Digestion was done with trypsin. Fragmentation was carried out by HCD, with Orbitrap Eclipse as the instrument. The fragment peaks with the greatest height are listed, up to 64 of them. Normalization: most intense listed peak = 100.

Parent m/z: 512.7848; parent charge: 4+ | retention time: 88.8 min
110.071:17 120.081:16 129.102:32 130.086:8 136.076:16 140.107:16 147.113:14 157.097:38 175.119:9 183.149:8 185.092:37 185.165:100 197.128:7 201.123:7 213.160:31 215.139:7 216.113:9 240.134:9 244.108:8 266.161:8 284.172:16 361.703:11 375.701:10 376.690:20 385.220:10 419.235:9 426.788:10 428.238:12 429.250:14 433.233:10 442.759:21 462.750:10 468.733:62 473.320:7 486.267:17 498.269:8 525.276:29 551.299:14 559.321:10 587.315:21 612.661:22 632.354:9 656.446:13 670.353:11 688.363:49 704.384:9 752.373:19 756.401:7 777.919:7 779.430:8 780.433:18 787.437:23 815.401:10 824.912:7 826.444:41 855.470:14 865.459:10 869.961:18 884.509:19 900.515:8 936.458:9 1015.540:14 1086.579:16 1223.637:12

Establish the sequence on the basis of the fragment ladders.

The precursor at m/z 512.7848 with charge 4+ has a neutral mass of 2047.110 Da.

In the y series, reading runs from the C-terminus and begins at water plus a proton (19.018):
y1 147.113: +128.095 = K
y2 284.172: +137.059 = H
y3 385.220: +101.048 = T
y4 486.267: +101.047 = T
y5 587.315: +101.048 = T
y6 688.363: +101.048 = T
y7 787.437: +99.074 = V
y8 900.515: +113.078 = L/I
y9 1015.540: +115.025 = D
y10 1086.579: +71.039 = A
y11 1223.637: +137.058 = H
Final y -> MH+: 824.48 = a gap, left open

Putting the steps together: [824.48 Da]HADLVTTTTHK. This is not a full sequence. Any L could be I.

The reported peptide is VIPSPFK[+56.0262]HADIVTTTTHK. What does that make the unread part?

824.48 Da is VIPSPFK[+56.0262], whose residues add up to 824.480.
The peptide's calculated mass is 2047.110 Da.

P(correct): 0.90
Ions assigned:
m/z 185.17: a_2
m/z 688.36: y_6
m/z 826.44: y_14++
m/z 157.10: internal-PS-CO
m/z 185.09: internal-PS
m/z 129.10: y_1-H2O
m/z 213.16: b_2
m/z 787.44: y_7
m/z 612.66: y_16+++
m/z 587.32: y_5
m/z 752.37: internal-PFK[+56.0262]HAD
m/z 869.96: y_15++
m/z 110.07: Imm-H
m/z 486.27: y_4
m/z 284.17: y_2
m/z 1086.58: y_10
m/z 120.08: Imm-F
m/z 429.25: internal-PFK[+56.0262]
m/z 551.30: y_14+++
m/z 147.11: y_1
m/z 1015.54: y_9
m/z 1223.64: y_11
m/z 670.35: y_6-H2O
m/z 385.22: y_3
m/z 704.38: y_12++
m/z 900.52: y_8
m/z 130.09: y_1-NH3
m/z 266.16: y_2-H2O
m/z 201.12: internal-VT
m/z 777.92: y_13++